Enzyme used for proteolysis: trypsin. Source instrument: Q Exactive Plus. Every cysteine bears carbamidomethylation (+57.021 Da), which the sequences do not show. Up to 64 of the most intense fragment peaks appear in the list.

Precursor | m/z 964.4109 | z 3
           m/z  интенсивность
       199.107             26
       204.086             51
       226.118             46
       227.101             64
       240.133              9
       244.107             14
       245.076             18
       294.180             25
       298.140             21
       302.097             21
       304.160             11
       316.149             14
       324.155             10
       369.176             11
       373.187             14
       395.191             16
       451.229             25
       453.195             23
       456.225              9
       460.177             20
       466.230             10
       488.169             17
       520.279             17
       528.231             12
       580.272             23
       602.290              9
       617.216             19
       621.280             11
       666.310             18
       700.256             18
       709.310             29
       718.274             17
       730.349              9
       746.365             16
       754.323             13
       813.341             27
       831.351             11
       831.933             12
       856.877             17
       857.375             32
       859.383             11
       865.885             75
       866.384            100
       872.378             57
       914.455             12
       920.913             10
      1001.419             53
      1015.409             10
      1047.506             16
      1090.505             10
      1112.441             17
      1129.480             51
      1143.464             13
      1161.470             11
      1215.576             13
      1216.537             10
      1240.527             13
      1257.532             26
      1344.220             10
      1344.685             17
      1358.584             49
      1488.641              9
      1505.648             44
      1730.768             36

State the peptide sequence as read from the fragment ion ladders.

Neutral mass 2890.211 Da (precursor m/z 964.4109, 3+).

y ladder (C-terminus first), start = water + proton (19.018):
y2 304.160: +285.142 = possibly E + R, or V + W
y3 451.229: +147.069 = F
y4 580.272: +129.043 = E
y5 709.310: +129.038 = E
y6 872.378: +163.068 = Y
y7 1001.419: +129.041 = E
y8 1129.480: +128.061 = Q
y9 1257.532: +128.052 = Q
y10 1358.584: +101.052 = T
y11 1505.648: +147.064 = F
y13 1730.768: +225.120 = possibly P + Q
Subtracting the last y ion from MH+: 1160.45 = an unread stretch

b ladder, starting at 1.007 for a proton, read from the N-terminus:
b2 245.076: +244.069 = possibly D + E, or M(+15.99) + P
b3 302.097: +57.021 = G
b4 488.169: +186.072 = W
b5 617.216: +129.047 = E
b6 718.274: +101.058 = T
b7 831.351: +113.077 = L/I
b(n) 1161.470: +330.119 = an unread stretch

Sequence with mass gaps: (244.069 Da)GWETL(330.119 Da)(225.120 Da)FTQQEYEEF(285.142 Da). Each L may be isoleucine.

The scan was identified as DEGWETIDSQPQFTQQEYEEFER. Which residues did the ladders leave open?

- DE: calculated 244.070, observed 244.069
- DSQ: calculated 330.118, observed 330.119
- PQ: calculated 225.111, observed 225.120
- ER: calculated 285.144, observed 285.142
Total: 2890.221 Da calculated, 2890.211 Da from the precursor.

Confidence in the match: very high, 99%
Identified fragments:
| m/z | ion |
|---|---|
| 866.384 | y13++ isotope |
| 865.885 | y13++ |
| 872.378 | y6+ |
| 1001.419 | y7+ |
| 1129.480 | y8+ |
| 1358.584 | y10+ |
| 226.118 | y3++ |
| 1505.648 | y11+ |
| 1730.768 | y13+ |
| 857.375 | y13-NH3++ |
| 709.310 | y5+ |
| 813.341 | b7-H2O+ |
| 1257.532 | y9+ |
| 451.229 | y3+ |
| 580.272 | y4+ |
| 298.140 | int IDS-H2O |
| 302.097 | b3+ |
| 617.216 | b5+ |
| 700.256 | b6-H2O+ |
| 245.076 | b2+ |
| 718.274 | b6+ |
| 488.169 | b4+ |
| 1112.441 | y8-NH3+ |
| 856.877 | y13-H2O++ |
| 373.187 | int PQF |
| 244.107 | int GW |
| 316.149 | int IDS |
| 1240.527 | b11-H2O+ |
| 1143.464 | b10-H2O+ |
| 831.351 | b7+ |
| 304.160 | y2+ |
| 1161.470 | b10+ |
| 1015.409 | b9-H2O+ |
| 920.913 | y14-H2O++ |
| 1488.641 | y11-NH3+ |
| 602.290 | int PQFTQ |
| 730.349 | int PQFTQQ |